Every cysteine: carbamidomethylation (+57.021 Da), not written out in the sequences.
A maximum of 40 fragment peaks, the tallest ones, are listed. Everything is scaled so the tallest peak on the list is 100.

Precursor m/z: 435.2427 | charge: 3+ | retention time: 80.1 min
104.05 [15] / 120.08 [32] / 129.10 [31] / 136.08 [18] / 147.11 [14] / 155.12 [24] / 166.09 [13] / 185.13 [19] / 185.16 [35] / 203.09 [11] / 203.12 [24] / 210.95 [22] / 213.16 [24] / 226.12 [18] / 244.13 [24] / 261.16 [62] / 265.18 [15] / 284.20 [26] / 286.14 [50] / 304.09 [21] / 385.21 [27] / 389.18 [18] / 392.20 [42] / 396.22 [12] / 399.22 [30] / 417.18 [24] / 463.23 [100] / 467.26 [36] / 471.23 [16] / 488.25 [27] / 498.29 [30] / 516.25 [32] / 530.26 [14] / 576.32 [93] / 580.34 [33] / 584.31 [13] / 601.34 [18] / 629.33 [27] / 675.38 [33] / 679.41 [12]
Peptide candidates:
1. VMDGLLVIAMNK - 99%
Formula: C57H102N14O16S2 | Share of listed intensity explained: 69% | Backbone bonds with an ion: 7 of 11 | Species: Homo sapiens | Precursor neutral mass: 1302.706 Da
What each peak is:
m/z 463.23: y4
m/z 576.32: y5
m/z 261.16: y2
m/z 286.14: int DGL
m/z 392.20: y3
m/z 185.16: int LV-CO
m/z 675.38: y6
m/z 516.25: b5
m/z 129.10: y1-H2O
m/z 399.22: int DGLL
m/z 629.33: b6
m/z 488.25: a5
m/z 284.20: int GLL
m/z 244.13: y2-NH3
m/z 213.16: int LV
m/z 417.18: int MDGL
m/z 203.12: a2
m/z 304.09: int MDG
m/z 185.13: int IA
m/z 601.34: a6
m/z 104.05: imm M
m/z 147.11: y1
m/z 203.09: int AM

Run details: Species: Homo sapiens. The sample: extract: whole proteome; method: triplex SILAC (light/medium/heavy), basic reversed-phase fractionation, Q Exactive; silac mix: light lenalidomide 1 uM, medium lenalidomide 10 uM, heavy DMSO; fraction: 04. Proteolysis: trypsin. Fragmented by HCD.